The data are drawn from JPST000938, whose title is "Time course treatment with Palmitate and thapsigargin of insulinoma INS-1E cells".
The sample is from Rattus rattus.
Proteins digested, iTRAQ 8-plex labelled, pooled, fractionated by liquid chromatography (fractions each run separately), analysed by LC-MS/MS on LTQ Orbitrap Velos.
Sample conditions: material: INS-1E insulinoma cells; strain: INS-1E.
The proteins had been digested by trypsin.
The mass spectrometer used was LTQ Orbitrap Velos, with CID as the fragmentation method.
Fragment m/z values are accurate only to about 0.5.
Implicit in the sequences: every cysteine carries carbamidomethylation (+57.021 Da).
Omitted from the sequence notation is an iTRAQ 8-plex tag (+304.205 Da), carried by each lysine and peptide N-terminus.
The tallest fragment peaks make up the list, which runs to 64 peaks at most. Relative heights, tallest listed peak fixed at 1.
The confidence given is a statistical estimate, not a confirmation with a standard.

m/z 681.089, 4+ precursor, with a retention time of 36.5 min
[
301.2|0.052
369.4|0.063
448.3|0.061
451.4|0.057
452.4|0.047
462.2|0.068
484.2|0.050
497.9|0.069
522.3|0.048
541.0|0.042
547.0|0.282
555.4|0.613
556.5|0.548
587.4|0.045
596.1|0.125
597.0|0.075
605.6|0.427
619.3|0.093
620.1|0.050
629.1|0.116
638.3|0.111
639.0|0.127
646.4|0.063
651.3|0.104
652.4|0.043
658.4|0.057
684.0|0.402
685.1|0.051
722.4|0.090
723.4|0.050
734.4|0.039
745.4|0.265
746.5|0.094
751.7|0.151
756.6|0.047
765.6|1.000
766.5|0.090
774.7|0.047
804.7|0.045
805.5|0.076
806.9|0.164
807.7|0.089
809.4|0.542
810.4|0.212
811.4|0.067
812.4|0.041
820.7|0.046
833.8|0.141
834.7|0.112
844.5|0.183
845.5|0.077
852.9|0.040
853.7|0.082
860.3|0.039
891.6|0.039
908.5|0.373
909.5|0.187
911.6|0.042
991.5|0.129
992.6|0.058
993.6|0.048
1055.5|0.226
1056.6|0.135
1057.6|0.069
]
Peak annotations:
  522.3 y4
  651.3 y5
  722.4 y6
  809.4 y7
  908.5 y8
  1055.5 y9
  806.9 y14²⁺
  497.9 b4²⁺
  555.4 b5²⁺
  619.3 b7²⁺
  684.0 b8²⁺
  765.6 b9²⁺
  833.8 b10²⁺
  605.6 b11³⁺
  991.5 b13-H2O²⁺
  652.4 y5 M+1
  723.4 y6 M+1
  810.4 y7 M+1
  909.5 y8 M+1
  1056.6 y9 M+1
Rank 1: KGEADGAEYHFVSAEEM(ox)AR
Match probability: 0.99
PTMs: oxidation on M17
Chemical formula: C103[13C]14H181N31[15N]2O39S
Monoisotopic mass: 2720.3326 Da
Share of listed intensity explained: 56%
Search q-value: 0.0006
Residues the ladder does not order: K1-A4, G6-A7, E16-R19